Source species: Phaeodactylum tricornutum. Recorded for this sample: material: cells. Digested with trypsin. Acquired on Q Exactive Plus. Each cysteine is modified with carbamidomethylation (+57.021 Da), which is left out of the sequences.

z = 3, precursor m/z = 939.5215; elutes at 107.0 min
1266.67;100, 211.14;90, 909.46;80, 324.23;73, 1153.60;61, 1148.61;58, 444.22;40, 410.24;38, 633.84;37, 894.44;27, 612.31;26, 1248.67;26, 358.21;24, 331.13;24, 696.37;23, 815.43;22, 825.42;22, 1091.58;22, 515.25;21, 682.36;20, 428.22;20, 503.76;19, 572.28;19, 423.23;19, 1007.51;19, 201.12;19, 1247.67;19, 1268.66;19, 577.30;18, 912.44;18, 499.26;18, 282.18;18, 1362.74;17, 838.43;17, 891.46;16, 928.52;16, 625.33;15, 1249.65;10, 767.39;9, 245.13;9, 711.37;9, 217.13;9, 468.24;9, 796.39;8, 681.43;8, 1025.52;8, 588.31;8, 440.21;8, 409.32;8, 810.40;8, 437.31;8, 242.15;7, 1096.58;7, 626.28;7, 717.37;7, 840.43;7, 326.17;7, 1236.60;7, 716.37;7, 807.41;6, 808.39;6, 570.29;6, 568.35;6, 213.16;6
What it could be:
1. LVDNPLDAAPFLPLLLPALQTNAESIA - 0.60
Peak assignments: b2 213.16, b7 767.39, b8 838.43, b9 909.46, b11 1153.60, b12 1266.67, b9-H2O 891.46, b12-H2O 1248.67, b12-NH3 1249.65, int. LPA 282.18, int. LPL 324.23, int. PLD 326.17, int. PFL 358.21, int. PALQ 410.24, int. LPLL 437.31, int. PLDAA 468.24, int. PFLPL 568.35, int. PALQTN 625.33, int. PFLPLL 681.43